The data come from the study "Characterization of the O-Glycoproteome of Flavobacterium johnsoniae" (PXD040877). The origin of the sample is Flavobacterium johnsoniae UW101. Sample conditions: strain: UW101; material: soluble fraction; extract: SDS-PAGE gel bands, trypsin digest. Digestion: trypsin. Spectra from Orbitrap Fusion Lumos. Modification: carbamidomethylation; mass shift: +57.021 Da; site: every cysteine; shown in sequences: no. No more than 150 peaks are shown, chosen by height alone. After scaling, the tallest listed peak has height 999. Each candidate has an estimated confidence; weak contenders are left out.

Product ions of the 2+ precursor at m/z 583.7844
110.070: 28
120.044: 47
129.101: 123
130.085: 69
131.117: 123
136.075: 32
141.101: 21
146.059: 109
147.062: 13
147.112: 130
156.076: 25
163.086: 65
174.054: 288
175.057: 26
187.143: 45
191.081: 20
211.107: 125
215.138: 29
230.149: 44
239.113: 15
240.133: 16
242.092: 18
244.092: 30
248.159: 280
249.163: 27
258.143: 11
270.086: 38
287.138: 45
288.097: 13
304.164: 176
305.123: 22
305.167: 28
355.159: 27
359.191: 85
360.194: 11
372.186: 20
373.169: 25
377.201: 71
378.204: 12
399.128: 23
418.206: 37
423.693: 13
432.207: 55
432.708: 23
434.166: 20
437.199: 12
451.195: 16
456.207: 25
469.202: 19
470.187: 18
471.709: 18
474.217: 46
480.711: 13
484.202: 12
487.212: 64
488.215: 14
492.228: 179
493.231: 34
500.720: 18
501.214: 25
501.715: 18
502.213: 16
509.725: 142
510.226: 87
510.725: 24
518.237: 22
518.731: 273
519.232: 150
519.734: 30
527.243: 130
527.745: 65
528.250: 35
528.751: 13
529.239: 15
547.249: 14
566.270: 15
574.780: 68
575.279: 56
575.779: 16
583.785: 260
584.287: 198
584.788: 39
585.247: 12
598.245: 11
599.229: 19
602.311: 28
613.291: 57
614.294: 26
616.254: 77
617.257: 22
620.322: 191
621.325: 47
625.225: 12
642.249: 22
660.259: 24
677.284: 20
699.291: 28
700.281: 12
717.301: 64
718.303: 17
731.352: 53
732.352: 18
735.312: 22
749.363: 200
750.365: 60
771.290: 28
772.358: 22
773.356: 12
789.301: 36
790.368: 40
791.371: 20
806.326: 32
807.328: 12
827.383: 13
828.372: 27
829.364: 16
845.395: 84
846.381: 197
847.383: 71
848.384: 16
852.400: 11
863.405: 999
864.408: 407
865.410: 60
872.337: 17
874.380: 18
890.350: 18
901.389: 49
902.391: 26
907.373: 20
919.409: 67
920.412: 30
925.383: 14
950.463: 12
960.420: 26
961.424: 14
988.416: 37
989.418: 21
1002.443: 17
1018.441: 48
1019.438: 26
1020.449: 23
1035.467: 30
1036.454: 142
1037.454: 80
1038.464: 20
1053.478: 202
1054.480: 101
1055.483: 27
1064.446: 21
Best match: IW(+3.99)NEKDETK
ID confidence: 0.90
PTMs: oxidation to kynurenine on W2 | Elemental formula: C50H79N13O19 | Error: -6.2 ppm | Explained intensity: 71% | Cleavages seen: 8 of 8 | Source protein: Glyoxalase/bleomycin resistance protein/dioxygenase (Fjoh_3191, A5FF04) | Position in protein: 232-240 | Taxon: Flavobacterium johnsoniae | Precursor neutral mass: 1165.554 Da | Stretches of unproven order: none
Fragment annotation: y1-H2O (129.101); y1-NH3 (130.085); y1 (147.112); y2-H2O (230.149); int EK-H2O (240.133); int NE (244.092); y2 (248.159); y2 isotope (249.163); int EK (258.143); b2 (304.164); int W(+3.99)N (305.123); b2 isotope (305.167); int EKD-H2O (355.159); y3-H2O (359.191); y3-H2O isotope (360.194); int NEK (372.186); int EKD (373.169); y3 (377.201); y3 isotope (378.204); b3 (418.206); y7-NH3++ (423.693); y7++ (432.207); y7++ isotope (432.708); int W(+3.99)NE (434.166); y4-H2O (474.217); int NEKD (487.212); int NEKD isotope (488.215); y4 (492.228); y4 isotope (493.231); int EKDE (502.213); y8-H2O++ (518.237); y8-NH3++ (518.731); y8-NH3++ isotope (519.232); y8-NH3++ 2nd isotope (519.734); y8++ (527.243); y8++ isotope (527.745); y8++ 2nd isotope (528.250); y8++ 3rd isotope (528.751); b4-H2O (529.239); b4 (547.249); precursor-H2O++ (574.780); precursor-H2O++ isotope (575.279); precursor-H2O++ 2nd isotope (575.779); precursor++ (583.785); precursor++ isotope (584.287); precursor++ 2nd isotope (584.788); y5-H2O (602.311); y5 (620.322); y5 isotope (621.325); y6-H2O (731.352); y6-H2O isotope (732.352); y6 (749.363); y6 isotope (750.365); b6-H2O (772.358); b6-H2O isotope (773.356); b6 (790.368); b6 isotope (791.371); y7-H2O (845.395); y7-NH3 (846.381); y7-NH3 isotope (847.383); y7-NH3 2nd isotope (848.384); y7 (863.405); y7 isotope (864.408); y7 2nd isotope (865.410); b7 (919.409); b7 isotope (920.412); b8-H2O (1002.443); y8-H2O (1035.467); y8-NH3 (1036.454); y8-NH3 isotope (1037.454); y8-NH3 2nd isotope (1038.464); y8 (1053.478); y8 isotope (1054.480); y8 2nd isotope (1055.483)